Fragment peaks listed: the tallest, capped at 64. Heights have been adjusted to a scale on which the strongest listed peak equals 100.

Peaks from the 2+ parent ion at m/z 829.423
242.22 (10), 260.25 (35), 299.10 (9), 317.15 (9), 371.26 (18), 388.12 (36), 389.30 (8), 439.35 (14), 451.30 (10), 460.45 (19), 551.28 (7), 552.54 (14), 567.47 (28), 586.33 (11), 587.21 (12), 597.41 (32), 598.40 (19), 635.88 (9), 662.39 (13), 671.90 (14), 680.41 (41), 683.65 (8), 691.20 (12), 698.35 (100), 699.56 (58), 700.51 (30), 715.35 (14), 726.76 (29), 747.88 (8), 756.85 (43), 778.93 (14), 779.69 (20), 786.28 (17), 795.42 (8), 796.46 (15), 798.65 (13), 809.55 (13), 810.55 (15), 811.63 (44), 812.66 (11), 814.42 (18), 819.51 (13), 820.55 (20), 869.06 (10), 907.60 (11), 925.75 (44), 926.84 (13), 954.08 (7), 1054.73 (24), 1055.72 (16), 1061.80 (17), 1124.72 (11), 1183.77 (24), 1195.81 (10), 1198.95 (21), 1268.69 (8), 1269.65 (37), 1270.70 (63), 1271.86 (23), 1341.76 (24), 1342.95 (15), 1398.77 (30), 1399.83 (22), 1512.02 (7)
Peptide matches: {"TSQASEEVKTHAEIK": 0.99}
Modified residues: none; Bonds covered: 12 of 14; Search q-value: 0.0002; Protein match: Titin (Ttn, A2ASS6); Residues: 34817-34831
Fragment assignments: 242.22 (y2-H2O), 260.25 (y2), 299.10 (b3-H2O), 317.15 (b3), 371.26 (b4-NH3 or y3-H2O), 388.12 (b4), 460.45 (y4), 586.33 (b6-H2O), 587.21 (b6-NH3), 597.41 (y5), 680.41 (y6-H2O), 698.35 (y6), 715.35 (b7-H2O), 756.85 (b14²⁺), 778.93 (y14²⁺), 809.55 (y7-NH3), 814.42 (b8-H2O), 820.55 (prec-H2O²⁺), 907.60 (y8-H2O), 925.75 (y8), 926.84 (y8 13C), 1054.73 (y9), 1055.72 (y9 13C), 1183.77 (y10), 1269.65 (b12), 1270.70 (y11), 1271.86 (y11 13C), 1341.76 (y12), 1342.95 (y12 13C), 1398.77 (b13), 1399.83 (b13 13C), 1512.02 (b14)

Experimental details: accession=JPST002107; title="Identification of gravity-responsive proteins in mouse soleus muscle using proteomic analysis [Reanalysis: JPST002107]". The sample is from Mus musculus. Enzymatic digestion was performed using trypsin. Which instrument and fragmentation? LTQ Orbitrap Elite and CID. Expect fragment mass errors of up to 0.5 m/z.